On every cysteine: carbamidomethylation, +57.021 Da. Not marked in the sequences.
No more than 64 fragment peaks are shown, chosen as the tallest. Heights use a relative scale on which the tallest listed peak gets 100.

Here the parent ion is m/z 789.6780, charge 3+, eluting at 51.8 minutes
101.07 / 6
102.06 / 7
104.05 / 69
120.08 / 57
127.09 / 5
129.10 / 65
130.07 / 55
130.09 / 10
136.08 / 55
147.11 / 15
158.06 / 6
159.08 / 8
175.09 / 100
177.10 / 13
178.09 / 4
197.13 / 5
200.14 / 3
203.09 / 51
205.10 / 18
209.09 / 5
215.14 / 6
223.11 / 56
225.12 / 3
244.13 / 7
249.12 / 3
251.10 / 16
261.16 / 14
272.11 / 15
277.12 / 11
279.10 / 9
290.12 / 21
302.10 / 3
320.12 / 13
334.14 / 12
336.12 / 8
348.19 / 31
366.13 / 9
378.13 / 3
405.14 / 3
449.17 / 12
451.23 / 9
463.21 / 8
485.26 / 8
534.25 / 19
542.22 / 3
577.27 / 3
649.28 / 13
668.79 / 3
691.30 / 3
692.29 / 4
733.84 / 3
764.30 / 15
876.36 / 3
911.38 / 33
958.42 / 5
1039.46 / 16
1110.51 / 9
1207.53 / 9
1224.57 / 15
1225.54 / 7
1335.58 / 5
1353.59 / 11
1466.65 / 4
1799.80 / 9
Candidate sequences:
  MASYDGFELENAKFDDADSNK | 0.99
Mass error: +4.8 ppm; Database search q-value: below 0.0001; Source protein: Flagellar filament outer layer protein FlaA (HMPREF9195_00014, A0AA87NNU0); Location: 221-241
Peak assignments: 147.11: y1; 261.16: y2; 348.19: y3; 463.21: y4; 534.25: y5; 649.28: y6; 764.30: y7; 911.38: y8; 1039.46: y9; 1110.51: y10; 1224.57: y11; 1353.59: y12; 733.84: y13++; 1799.80: y16; 203.09: b2; 290.12: b3; 129.10: y1-H2O; 130.09: y1-NH3; 244.13: y2-NH3; 223.11: y4-H2O++; 1207.53: y11-NH3; 1335.58: y12-H2O; 668.79: y12-NH3++; 272.11: b3-H2O; 175.09: a2; 159.08: int(AS); 177.10: int(GF-CO); 200.14: int(AK); 205.10: int(GF); 249.12: int(FE-CO); 251.10: int(SY); 277.12: int(FE); 279.10: int(YD); 302.10: int(DDA); 320.12: int(DGF); 334.14: int(GFE); 336.12: int(YDG); 366.13: int(SYD); 378.13: int(FDD); 449.17: int(DGFE); 102.06: imm E; 104.05: imm M; 120.08: imm F; 136.08: imm Y

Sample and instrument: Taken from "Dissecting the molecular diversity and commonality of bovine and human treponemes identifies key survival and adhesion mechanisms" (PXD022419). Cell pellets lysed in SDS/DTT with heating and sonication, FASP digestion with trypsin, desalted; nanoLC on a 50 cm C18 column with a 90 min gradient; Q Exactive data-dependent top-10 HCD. Sample conditions: material: cell pellet. The digest was prepared with trypsin. Instrument: Q Exactive.